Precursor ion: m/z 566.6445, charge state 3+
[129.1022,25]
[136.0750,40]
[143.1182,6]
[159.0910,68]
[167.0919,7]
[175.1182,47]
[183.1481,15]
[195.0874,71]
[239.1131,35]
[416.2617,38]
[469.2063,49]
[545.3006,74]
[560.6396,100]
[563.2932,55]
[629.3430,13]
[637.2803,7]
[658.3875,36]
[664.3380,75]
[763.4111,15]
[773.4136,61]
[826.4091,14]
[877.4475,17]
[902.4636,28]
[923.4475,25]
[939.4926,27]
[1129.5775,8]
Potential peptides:
#1 QAIQKGGLEDLEQIR	0.50
#2 QAIQKGGIEDLEQIR	0.50
The I/L forms fit the peaks equally well.
Neutral mass: 1696.912 Da
Labelled peaks (best match):
* 175.12 = y1
* 416.26 = y3
* 545.30 = y4
* 560.64 = precursor-H2O 3+
* 629.34 = y11 2+
* 658.39 = y5
* 773.41 = y6
* 902.46 = y7
* 1129.58 = y10
Likely interfering peptide: THNFHWNVTGPSFR [z=3] - b2 239.11, y5 563.29, b5 637.28, y6 664.34, y7 763.41, y8 877.45

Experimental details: Organism of origin: Pseudomonas putida KT2440. The sample: strain: PaW85 (KT2440 isogenic); material: whole cells; genotype: truA deletion; medium: M9 glucose + casamino acids; time: mid-log phase. Proteins were proteolysed with trypsin. MS used: LTQ Orbitrap XL.